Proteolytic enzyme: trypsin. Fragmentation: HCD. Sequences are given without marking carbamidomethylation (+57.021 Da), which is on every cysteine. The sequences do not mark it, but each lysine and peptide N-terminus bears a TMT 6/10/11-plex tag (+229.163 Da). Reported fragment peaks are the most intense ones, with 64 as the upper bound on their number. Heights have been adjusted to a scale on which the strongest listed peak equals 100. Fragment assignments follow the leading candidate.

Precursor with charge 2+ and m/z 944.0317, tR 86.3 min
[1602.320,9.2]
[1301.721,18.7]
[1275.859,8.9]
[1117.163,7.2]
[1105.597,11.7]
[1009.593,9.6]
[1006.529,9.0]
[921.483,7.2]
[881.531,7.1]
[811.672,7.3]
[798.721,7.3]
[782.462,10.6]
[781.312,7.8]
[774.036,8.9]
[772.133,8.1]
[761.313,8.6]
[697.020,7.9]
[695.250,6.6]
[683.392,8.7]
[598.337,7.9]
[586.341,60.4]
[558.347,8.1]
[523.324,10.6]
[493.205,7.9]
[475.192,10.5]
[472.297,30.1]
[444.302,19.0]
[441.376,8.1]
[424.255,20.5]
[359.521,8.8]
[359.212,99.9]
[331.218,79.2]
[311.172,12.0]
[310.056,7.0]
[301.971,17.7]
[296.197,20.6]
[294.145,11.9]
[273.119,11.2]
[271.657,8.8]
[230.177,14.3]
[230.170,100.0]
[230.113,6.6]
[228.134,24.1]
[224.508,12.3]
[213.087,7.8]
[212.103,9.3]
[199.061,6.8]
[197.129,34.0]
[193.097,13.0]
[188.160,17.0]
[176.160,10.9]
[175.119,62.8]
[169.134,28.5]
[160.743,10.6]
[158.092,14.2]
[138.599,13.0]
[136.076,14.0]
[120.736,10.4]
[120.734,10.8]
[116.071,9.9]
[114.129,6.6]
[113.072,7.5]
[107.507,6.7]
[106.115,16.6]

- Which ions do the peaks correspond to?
    175.119 y1+ +R
  1006.529 y9+
  1105.597 y10+ +V
  1301.721 y12+ +PV
  359.212 b1+ +E
  472.297 b2+ +I
  586.341 b3+ +N
  683.392 b4+ +P
  782.462 b5+ +V
  881.531 b6+ +V
  1009.593 b7+ +Q
  158.092 y1-NH3+
  273.119 y2-NH3+
  493.205 y4-NH3+
  331.218 a1+
  444.302 a2+
  558.347 a3+
  169.134 int. PV-CO
  197.129 int. PV
  212.103 int. NP
  228.134 int. IN
  296.197 int. PVV
  311.172 int. NPV
  424.255 int. INPV
  523.324 int. PVVQV
  136.076 Y immonium
  230.170 cleaved tag

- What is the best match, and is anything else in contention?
  EINPVVQVLGVGYDR
Estimated probability: 99%

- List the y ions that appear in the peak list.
  y1, y9, y10 and y12.

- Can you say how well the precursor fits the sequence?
  Error in ppm: +1.3 (calculated m/z 944.0305).